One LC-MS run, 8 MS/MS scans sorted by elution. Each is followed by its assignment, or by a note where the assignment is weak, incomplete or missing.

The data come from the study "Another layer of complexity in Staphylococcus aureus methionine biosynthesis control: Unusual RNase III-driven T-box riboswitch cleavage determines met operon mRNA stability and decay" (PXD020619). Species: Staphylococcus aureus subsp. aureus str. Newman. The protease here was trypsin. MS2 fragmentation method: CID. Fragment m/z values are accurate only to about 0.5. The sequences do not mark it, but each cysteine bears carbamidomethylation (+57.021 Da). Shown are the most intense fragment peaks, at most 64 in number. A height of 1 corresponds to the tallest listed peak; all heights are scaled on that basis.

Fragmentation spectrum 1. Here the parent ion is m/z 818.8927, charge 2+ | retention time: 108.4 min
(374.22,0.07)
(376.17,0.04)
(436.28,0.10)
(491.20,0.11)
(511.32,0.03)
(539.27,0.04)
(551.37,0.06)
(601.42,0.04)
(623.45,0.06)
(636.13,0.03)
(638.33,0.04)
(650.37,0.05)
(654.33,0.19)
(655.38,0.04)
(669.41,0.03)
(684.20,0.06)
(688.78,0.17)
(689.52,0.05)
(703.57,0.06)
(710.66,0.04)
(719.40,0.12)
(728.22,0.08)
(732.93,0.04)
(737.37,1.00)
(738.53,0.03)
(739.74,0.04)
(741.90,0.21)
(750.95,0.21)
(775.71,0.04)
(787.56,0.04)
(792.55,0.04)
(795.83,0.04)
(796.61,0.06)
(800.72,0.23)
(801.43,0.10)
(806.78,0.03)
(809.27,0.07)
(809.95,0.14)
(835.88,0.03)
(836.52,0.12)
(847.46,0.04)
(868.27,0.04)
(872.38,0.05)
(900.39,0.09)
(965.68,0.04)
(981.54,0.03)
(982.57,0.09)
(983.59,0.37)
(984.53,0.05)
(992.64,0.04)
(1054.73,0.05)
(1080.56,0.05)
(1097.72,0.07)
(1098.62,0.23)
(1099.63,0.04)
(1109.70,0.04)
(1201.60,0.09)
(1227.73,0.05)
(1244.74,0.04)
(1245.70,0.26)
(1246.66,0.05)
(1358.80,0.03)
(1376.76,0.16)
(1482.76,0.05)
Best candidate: YPMFDFVSVDR[+10.0083]DK[+8.0142] (99%)
Source protein: Thioredoxin homolog (NWMN_1637, A0A0H3K931); Position in protein: 44-56; Protein's organism: Staphylococcus aureus
Fragment assignments: {"374.22": "b3-H2O+", "436.28": "y3+", "511.32": "a4+", "539.27": "b4+", "551.37": "y4+", "623.45": "y10++", "650.37": "y5+", "654.33": "b5+", "655.38": "b5+ 13C", "688.78": "y11++", "719.40": "y6-H2O+", "737.37": "y6+", "738.53": "y6+ 13C", "741.90": "b12++", "801.43": "b6+", "809.95": "prec-H2O++", "836.52": "y7+", "900.39": "b7+", "983.59": "y8+", "984.53": "y8+ 13C", "1080.56": "y9-H2O+", "1098.62": "y9+", "1099.63": "y9+ 13C", "1201.60": "b10+", "1227.73": "y10-H2O+", "1245.70": "y10+", "1246.66": "y10+ 13C", "1358.80": "y11-H2O+", "1376.76": "y11+", "1482.76": "b12+"}

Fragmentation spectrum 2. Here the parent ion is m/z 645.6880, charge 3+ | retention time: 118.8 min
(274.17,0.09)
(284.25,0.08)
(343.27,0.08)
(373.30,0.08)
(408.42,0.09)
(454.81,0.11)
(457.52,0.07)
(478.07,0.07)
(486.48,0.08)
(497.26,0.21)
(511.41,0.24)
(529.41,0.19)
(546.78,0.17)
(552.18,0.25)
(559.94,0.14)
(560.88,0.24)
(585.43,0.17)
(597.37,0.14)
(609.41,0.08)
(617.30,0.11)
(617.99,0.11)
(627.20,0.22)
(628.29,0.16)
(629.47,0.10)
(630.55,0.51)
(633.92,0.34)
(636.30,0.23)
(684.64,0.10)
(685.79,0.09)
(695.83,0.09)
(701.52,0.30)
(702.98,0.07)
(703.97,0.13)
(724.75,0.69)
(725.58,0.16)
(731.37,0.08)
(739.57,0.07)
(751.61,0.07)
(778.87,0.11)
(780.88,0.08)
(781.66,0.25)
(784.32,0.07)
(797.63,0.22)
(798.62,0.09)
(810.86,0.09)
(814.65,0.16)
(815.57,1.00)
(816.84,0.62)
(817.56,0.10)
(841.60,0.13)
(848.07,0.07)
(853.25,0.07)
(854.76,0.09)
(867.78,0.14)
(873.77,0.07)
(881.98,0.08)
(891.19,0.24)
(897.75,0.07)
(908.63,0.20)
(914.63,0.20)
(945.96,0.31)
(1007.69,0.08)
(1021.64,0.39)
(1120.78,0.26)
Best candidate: SK[+8.0142]INDINDLVNATFQVK[+8.0142] (99%)
Source protein: HTH-type transcriptional regulator SarR (sarR, Q7A2M3); Position in protein: 2-18; Protein's organism: Staphylococcus aureus
Fragment assignments: {"408.42": "y7++", "454.81": "b8++", "511.41": "b9++ or y4-H2O+", "529.41": "y4+", "560.88": "b10++", "617.99": "b11++", "630.55": "y5+", "701.52": "y6+", "703.97": "b13++", "815.57": "y7+", "841.60": "b15++", "881.98": "b16-H2O++", "891.19": "b16++", "908.63": "b8+", "914.63": "y8+", "1021.64": "b9+", "1120.78": "b10+"}

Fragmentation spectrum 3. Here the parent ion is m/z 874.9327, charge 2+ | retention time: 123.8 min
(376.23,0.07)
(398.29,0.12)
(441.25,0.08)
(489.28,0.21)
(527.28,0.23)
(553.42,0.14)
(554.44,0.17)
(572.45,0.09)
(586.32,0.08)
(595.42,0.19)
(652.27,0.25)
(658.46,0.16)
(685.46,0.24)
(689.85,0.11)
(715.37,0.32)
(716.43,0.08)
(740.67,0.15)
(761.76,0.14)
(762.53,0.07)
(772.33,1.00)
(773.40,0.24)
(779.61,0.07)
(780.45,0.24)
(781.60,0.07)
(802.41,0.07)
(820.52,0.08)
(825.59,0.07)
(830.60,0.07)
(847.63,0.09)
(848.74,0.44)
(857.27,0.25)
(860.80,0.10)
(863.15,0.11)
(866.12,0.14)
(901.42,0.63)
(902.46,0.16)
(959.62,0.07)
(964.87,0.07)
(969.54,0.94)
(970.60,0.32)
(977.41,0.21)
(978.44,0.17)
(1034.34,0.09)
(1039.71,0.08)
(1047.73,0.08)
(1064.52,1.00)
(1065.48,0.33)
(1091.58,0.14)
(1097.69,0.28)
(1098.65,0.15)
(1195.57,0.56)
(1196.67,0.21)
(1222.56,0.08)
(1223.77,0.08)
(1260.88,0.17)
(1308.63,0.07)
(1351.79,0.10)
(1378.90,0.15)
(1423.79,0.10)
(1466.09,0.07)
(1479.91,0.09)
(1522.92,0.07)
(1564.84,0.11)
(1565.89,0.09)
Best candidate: LIVDLMYEGGMENVR[+10.0083] (99%)
Source protein: Ketol-acid reductoisomerase (NADP(+)) (ilvC, A6QIQ2); Position in protein: 233-247; Protein's organism: Staphylococcus aureus
Fragment assignments: {"398.29": "y3+", "441.25": "b4+", "527.28": "y4+", "554.44": "b5+", "658.46": "y5+", "685.46": "b6+", "715.37": "y6+", "716.43": "y6+ 13C", "772.33": "y7+", "773.40": "y7+ 13C", "820.52": "a7+", "830.60": "b7-H2O+", "866.12": "prec-H2O++", "901.42": "y8+", "902.46": "y8+ 13C", "959.62": "b8-H2O+", "977.41": "b8+", "978.44": "b8+ 13C", "1064.52": "y9+", "1065.48": "y9+ 13C", "1091.58": "b10+", "1195.57": "y10+", "1196.67": "y10+ 13C", "1222.56": "b11+", "1308.63": "y11+", "1351.79": "b12+", "1423.79": "y12+", "1522.92": "y13+", "1564.84": "b14+", "1565.89": "b14+ 13C"}

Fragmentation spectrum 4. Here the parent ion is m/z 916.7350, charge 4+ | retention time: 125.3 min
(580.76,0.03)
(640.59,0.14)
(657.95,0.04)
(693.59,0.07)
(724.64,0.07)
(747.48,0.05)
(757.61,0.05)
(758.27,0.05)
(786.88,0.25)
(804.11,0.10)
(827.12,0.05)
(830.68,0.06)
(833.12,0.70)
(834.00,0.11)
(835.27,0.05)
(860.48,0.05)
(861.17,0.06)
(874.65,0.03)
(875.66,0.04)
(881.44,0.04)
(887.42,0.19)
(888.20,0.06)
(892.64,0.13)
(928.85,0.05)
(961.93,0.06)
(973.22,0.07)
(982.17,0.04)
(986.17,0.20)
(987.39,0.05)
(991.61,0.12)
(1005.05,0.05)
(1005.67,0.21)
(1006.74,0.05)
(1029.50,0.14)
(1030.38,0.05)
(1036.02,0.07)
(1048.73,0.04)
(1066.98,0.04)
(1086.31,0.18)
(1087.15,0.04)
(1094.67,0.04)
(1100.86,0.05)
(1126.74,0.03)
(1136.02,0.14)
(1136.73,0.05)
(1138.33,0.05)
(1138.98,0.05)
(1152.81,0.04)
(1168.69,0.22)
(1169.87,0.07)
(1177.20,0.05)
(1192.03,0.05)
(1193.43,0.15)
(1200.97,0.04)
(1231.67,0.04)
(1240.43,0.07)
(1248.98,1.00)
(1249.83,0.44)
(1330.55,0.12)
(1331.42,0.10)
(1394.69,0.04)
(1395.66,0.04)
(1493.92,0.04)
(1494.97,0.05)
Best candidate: K[+8.0142]VVNEVSQLYPEVTVNHLLVDACSMHLITNPK[+8.0142] (99%)
Source protein: 3-isopropylmalate dehydrogenase (leuB, P65100); Position in protein: 197-228; Protein's organism: Staphylococcus aureus
Fragment assignments: {"640.59": "y11++", "693.59": "y6+", "804.11": "y14++", "830.68": "y7+", "833.12": "y22+++", "874.65": "b8-H2O+", "887.42": "y23+++", "892.64": "b8+", "973.22": "b17++", "986.17": "y17++", "991.61": "b26+++", "1005.67": "b9+", "1006.74": "b9+ 13C", "1048.73": "y9+", "1086.31": "y19++ or b19++", "1136.02": "b20++ or y20++", "1168.69": "b10+", "1169.87": "b10+ 13C", "1193.43": "b21++", "1248.98": "y22++", "1330.55": "y23++"}

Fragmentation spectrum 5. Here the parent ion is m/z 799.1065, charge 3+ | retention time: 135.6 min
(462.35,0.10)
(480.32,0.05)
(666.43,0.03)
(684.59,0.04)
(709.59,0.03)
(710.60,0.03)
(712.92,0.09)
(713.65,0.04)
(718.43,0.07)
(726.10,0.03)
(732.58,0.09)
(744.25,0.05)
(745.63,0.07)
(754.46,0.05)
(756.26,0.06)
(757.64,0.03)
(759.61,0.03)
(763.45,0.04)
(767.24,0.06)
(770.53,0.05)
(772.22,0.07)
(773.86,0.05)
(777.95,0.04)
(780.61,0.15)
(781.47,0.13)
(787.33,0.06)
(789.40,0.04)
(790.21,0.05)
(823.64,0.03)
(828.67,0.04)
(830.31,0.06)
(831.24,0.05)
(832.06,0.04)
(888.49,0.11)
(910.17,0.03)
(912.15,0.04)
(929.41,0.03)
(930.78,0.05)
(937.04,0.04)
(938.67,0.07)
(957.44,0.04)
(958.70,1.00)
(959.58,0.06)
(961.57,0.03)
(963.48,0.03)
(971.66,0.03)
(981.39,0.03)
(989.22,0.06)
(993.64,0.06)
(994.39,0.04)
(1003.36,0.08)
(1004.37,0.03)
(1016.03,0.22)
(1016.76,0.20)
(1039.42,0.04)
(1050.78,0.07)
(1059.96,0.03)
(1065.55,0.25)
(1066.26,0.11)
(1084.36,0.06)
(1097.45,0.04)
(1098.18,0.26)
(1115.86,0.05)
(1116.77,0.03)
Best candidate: EK[+8.0142]VDPYLR[+10.0083]PLYDGLYTVLGR[+10.0083] (99%)
Source protein: PhoH-like protein (phoH, A0A0H3KCZ9); Position in protein: 181-200; Protein's organism: Staphylococcus aureus
Fragment assignments: {"462.35": "b4-H2O+", "480.32": "b4+", "718.43": "y6+", "888.49": "y8+", "958.70": "y16++", "1016.03": "y17++", "1065.55": "y18++"}

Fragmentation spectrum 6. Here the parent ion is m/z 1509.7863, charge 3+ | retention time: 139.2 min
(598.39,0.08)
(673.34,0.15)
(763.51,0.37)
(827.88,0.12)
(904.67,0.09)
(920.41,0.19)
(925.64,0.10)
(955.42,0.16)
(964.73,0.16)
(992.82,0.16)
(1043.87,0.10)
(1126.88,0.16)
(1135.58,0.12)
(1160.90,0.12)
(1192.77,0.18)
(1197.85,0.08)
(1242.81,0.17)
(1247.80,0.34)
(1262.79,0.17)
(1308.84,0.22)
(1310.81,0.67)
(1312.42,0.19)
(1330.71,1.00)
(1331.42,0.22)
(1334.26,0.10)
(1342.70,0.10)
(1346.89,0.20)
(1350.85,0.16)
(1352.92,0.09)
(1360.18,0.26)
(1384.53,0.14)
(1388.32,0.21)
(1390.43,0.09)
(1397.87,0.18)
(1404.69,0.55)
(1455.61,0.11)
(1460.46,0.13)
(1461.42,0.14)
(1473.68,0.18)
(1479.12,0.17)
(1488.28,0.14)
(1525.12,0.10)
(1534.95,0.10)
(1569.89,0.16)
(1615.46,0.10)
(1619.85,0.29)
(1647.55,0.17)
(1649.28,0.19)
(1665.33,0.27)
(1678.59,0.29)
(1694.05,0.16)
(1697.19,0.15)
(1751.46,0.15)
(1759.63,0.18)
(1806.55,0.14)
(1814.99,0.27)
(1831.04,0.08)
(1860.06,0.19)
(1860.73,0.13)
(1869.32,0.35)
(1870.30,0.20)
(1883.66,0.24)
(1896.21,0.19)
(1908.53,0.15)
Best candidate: ISVPIHYDTFPLIEQDPQQFK[+8.0142]DAVNVGDVQILK[+8.0142]PGESVQF (45%); else another sequence or form (55%)
Fragment assignments: {"763.51": "y7+", "925.64": "b8+ or y25+++", "1310.81": "b22++", "1352.92": "y12+", "1751.46": "y31++", "1814.99": "b32++"}

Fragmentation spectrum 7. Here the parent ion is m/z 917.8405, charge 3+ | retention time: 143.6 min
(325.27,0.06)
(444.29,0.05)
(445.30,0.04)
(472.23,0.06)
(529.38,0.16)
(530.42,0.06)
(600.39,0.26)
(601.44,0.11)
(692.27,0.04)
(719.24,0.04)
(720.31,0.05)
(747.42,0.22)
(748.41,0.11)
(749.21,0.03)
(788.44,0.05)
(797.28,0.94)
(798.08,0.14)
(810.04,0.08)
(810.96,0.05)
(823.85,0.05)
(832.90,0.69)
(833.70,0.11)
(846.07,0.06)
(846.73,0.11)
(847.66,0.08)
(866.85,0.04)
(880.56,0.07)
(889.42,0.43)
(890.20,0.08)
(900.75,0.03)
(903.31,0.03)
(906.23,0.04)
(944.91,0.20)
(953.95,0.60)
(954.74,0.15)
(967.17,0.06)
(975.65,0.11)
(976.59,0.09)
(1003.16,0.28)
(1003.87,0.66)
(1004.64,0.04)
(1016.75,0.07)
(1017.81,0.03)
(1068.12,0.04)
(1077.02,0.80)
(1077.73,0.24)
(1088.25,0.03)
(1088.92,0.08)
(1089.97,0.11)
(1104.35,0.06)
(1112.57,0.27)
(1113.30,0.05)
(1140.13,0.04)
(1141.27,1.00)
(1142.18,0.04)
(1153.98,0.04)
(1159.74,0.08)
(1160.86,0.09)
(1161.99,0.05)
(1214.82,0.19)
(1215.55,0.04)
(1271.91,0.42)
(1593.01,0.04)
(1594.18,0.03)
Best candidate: unidentified

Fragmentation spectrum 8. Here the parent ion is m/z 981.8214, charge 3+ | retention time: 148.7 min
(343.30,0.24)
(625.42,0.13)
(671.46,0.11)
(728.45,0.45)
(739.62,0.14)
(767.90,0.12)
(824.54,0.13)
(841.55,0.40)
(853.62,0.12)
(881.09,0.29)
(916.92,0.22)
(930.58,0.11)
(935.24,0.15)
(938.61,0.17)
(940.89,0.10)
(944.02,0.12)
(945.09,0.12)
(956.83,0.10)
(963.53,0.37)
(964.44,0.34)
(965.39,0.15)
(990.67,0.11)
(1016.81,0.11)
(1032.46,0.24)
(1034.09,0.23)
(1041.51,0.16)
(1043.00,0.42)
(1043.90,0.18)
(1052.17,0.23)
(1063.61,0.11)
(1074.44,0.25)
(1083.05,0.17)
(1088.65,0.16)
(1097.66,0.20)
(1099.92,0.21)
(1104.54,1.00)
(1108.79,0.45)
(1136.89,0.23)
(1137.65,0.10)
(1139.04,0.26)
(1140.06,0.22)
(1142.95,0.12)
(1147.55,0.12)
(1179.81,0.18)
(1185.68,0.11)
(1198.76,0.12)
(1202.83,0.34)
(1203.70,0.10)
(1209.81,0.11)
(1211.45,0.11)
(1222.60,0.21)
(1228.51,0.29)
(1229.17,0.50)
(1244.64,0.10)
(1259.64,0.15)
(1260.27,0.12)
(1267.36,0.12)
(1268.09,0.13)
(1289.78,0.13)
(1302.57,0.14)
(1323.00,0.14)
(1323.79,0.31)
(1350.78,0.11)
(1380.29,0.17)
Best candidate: VHDDFNENDLVLGEYAATVIGMEILR[+10.0083] (90%)
Source protein: Global transcriptional regulator CodY (codY, A6QGF5); Position in protein: 131-156; Protein's organism: Staphylococcus aureus
Fragment assignments: {"671.46": "y5+", "728.45": "y6+ or b6+", "824.54": "y7-NH3+", "841.55": "y7+", "881.09": "b15++", "1041.51": "y9+", "1043.00": "b19-H2O++", "1052.17": "b19++", "1108.79": "y20++ or b20++", "1202.83": "b22++", "1267.36": "b23++", "1323.79": "b24++", "1380.29": "b25++"}